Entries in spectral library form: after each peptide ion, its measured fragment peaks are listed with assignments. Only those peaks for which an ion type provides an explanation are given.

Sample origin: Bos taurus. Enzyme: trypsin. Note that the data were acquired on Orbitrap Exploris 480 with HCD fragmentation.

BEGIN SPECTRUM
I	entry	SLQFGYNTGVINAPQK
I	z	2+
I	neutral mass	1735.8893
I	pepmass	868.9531
│ MZ │ Height │ label │
│ 120.081 │ 20 │ Imm-F │
│ 129.102 │ 23 │ y(1)-18 │
│ 130.086 │ 10 │ y(1)-17 │
│ 136.076 │ 46 │ Imm-Y │
│ 147.113 │ 17 │ y(1) │
│ 173.128 │ 100 │ a(2) │
│ 201.123 │ 54 │ b(2) │
│ 216.098 │ 10 │ internal NT │
│ 226.118 │ 26 │ internal PQ │
│ 242.150 │ 12 │ internal LQ │
│ 248.139 │ 17 │ internal QF-28 │
│ 258.145 │ 10 │ y(2)-17 │
│ 276.134 │ 15 │ internal QF │
│ 301.186 │ 16 │ a(3) │
│ 311.171 │ 7 │ b(3)-18 │
│ 329.182 │ 53 │ b(3) │
│ 354.214 │ 7 │ y(3)-18 │
│ 372.224 │ 99 │ y(3) │
│ 443.261 │ 34 │ y(4) │
│ 476.250 │ 7 │ b(4) │
│ 540.277 │ 12 │ y(5)-17 │
│ 557.304 │ 50 │ y(5) │
│ 670.389 │ 46 │ y(6) │
│ 759.891 │ 12 │ y(14)-18^2 │
│ 769.458 │ 12 │ y(7) │
│ 826.478 │ 55 │ y(8) │
│ 927.525 │ 35 │ y(9) │
│ 1024.543 │ 11 │ y(10)-17 │
│ 1041.568 │ 50 │ y(10) │
│ 1204.631 │ 24 │ y(11) │
│ 1244.636 │ 10 │ y(12)-17 │
│ 1261.653 │ 53 │ y(12) │
│ 1408.717 │ 47 │ y(13) │
END SPECTRUM
P(correct): 99%

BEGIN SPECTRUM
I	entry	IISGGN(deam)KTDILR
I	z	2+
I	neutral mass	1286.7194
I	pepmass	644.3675
│ MZ │ Height │ label │
│ 158.092 │ 3 │ y(1)-17 │
│ 173.129 │ 4 │ internal IS-28 │
│ 175.119 │ 17 │ y(1) │
│ 199.180 │ 65 │ a(2) │
│ 201.123 │ 8 │ internal IS │
│ 227.175 │ 18 │ b(2) │
│ 244.129 │ 4 │ internal N(deam)K │
│ 271.176 │ 3 │ y(2)-17 │
│ 373.231 │ 5 │ y(6)^2 │
│ 401.287 │ 14 │ y(3) │
│ 430.745 │ 6 │ y(7)^2 │
│ 459.256 │ 4 │ y(8)^2 │
│ 487.767 │ 14 │ y(9)^2 │
│ 516.312 │ 3 │ y(4) │
│ 522.277 │ 6 │ y(10)-18^2 │
│ 531.282 │ 56 │ y(10)^2 │
│ 587.825 │ 18 │ y(11)^2 │
│ 617.362 │ 17 │ y(5) │
│ 745.457 │ 27 │ y(6) │
│ 842.474 │ 3 │ y(7)-18 │
│ 860.483 │ 10 │ y(7) │
│ 887.447 │ 5 │ b(9) │
│ 917.506 │ 7 │ y(8) │
│ 974.525 │ 18 │ y(9) │
│ 1043.549 │ 4 │ y(10)-18 │
│ 1044.536 │ 5 │ y(10)-17 │
│ 1061.558 │ 100 │ y(10) │
│ 1174.643 │ 5 │ y(11) │
END SPECTRUM
P(correct): 99%

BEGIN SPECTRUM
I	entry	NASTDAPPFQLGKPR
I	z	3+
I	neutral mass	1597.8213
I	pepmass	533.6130
│ MZ │ Height │ label │
│ 120.081 │ 27 │ Imm-F │
│ 141.066 │ 19 │ internal AS-18 │
│ 141.102 │ 5 │ internal AP-28 │
│ 158.092 │ 44 │ a(2) │
│ 159.076 │ 7 │ internal AS │
│ 169.061 │ 8 │ b(2)-17 │
│ 169.097 │ 5 │ internal AP │
│ 171.076 │ 10 │ internal ST-18 │
│ 175.119 │ 19 │ y(1) │
│ 186.087 │ 31 │ b(2) │
│ 189.087 │ 7 │ internal ST │
│ 217.082 │ 7 │ internal TD │
│ 272.173 │ 9 │ y(2) │
│ 286.104 │ 8 │ internal STD-18 │
│ 304.114 │ 12 │ internal STD │
│ 457.288 │ 18 │ y(4) │
│ 470.239 │ 5 │ internal PPFQ │
│ 471.780 │ 18 │ y(8)^2 │
│ 520.306 │ 100 │ y(9)^2 │
│ 555.824 │ 5 │ y(10)^2 │
│ 570.374 │ 16 │ y(5) │
│ 698.432 │ 12 │ y(6) │
│ 845.499 │ 10 │ y(7) │
│ 942.552 │ 48 │ y(8) │
│ 1039.605 │ 37 │ y(9) │
END SPECTRUM
P(correct): 99%

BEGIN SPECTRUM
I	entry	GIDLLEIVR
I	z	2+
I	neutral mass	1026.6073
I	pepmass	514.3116
│ MZ │ Height │ label │
│ 143.118 │ 100 │ a(2) │
│ 171.113 │ 26 │ b(2) │
│ 175.119 │ 19 │ y(1) │
│ 199.180 │ 2 │ internal LL-28 │
│ 201.123 │ 15 │ internal ID-28 │
│ 215.138 │ 2 │ internal LE-28 │
│ 227.175 │ 2 │ internal LL │
│ 229.118 │ 8 │ internal ID │
│ 243.134 │ 5 │ internal LE │
│ 257.161 │ 5 │ y(2)-17 │
│ 274.188 │ 5 │ y(2) │
│ 286.139 │ 30 │ b(3) │
│ 342.203 │ 5 │ internal IDL │
│ 356.218 │ 3 │ internal LLE │
│ 371.229 │ 2 │ a(4) │
│ 387.271 │ 11 │ y(3) │
│ 399.224 │ 4 │ b(4) │
│ 471.245 │ 7 │ internal DLLE │
│ 498.304 │ 2 │ y(4)-18 │
│ 505.306 │ 2 │ precursor-18^2 │
│ 516.314 │ 33 │ y(4) │
│ 629.398 │ 46 │ y(5) │
│ 742.483 │ 29 │ y(6) │
│ 839.500 │ 2 │ y(7)-18 │
│ 840.486 │ 2 │ y(7)-17 │
│ 857.509 │ 68 │ y(7) │
END SPECTRUM
P(correct): 99%

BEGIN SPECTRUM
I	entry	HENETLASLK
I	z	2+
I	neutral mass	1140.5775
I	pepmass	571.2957
│ MZ │ Height │ label │
│ 110.071 │ 100 │ Imm-H │
│ 129.102 │ 32 │ y(1)-18 │
│ 130.086 │ 24 │ y(1)-17 │
│ 147.113 │ 33 │ y(1) │
│ 173.128 │ 7 │ internal SL-28 │
│ 183.113 │ 10 │ internal SL-18 │
│ 185.128 │ 6 │ internal LA │
│ 201.123 │ 7 │ internal SL │
│ 239.114 │ 16 │ a(2) │
│ 249.098 │ 7 │ b(2)-18 │
│ 260.197 │ 11 │ y(2) │
│ 267.109 │ 24 │ b(2) │
│ 347.228 │ 13 │ y(3) │
│ 353.661 │ 5 │ b(6)-18^2 │
│ 418.266 │ 9 │ y(4) │
│ 510.194 │ 6 │ b(4) │
│ 562.292 │ 5 │ precursor-18^2 │
│ 593.230 │ 8 │ b(5)-18 │
│ 611.242 │ 13 │ b(5) │
│ 724.327 │ 13 │ b(6) │
│ 795.367 │ 13 │ b(7) │
│ 864.385 │ 17 │ b(8)-18 │
│ 875.483 │ 18 │ y(8) │
│ 882.395 │ 12 │ b(8) │
│ 1004.527 │ 20 │ y(9) │
END SPECTRUM
P(correct): 99%